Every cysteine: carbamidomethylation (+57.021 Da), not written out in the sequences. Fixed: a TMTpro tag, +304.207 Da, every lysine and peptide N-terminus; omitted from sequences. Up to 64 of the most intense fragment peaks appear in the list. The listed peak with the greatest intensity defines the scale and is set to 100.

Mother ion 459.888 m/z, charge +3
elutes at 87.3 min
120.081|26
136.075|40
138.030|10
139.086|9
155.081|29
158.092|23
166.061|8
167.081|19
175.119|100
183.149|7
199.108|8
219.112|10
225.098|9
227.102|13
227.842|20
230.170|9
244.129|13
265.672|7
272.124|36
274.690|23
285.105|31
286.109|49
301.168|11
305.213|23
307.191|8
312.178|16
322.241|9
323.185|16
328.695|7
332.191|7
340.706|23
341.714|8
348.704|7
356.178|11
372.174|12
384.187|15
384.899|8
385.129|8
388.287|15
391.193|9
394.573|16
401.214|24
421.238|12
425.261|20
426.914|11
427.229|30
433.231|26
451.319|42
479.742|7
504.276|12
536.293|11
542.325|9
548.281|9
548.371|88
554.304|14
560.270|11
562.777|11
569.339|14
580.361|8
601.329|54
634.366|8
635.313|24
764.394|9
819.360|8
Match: RS[Phospho]DSFPER
Conf.: 0.99
Calculated mass: 1376.6410 Da
Cleavages seen: 4 of 7
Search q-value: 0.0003
Protein: Negative elongation factor E (NELFE, P18615)
Taxon: Homo sapiens
Precursor neutral mass: 1376.642 Da
Order not fixed by the main ion series: R1-D3, P6-E7
Peak identities:
y(1)	175.119
prec-H3PO4³⁺	427.229
immonium F	120.081
y(3)	401.214
y(5)	635.313
intact tag	305.213
y(1)-NH3	158.092
b(3)-H3PO4²⁺	323.185
y(3)-NH3	384.187
b(3)²⁺	372.174
y(4)	548.281
y(7)-H3PO4	819.360
b(2)-H3PO4²⁺	265.672

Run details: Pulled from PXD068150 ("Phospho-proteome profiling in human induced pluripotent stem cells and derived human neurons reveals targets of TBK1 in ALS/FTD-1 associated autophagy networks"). Biological source: Homo sapiens. Cell pellets lysed in guanidine HCl, reduced, alkylated, LysC/trypsin digested, TMTpro 18-plex labelled and pooled; TiO2 phosphopeptide enrichment with flow-through kept; high-pH reversed-phase fractionation; Orbitrap LC-MS/MS with HCD MS2. Digestion protease: trypsin. Tandem mass spectra were obtained by HCD.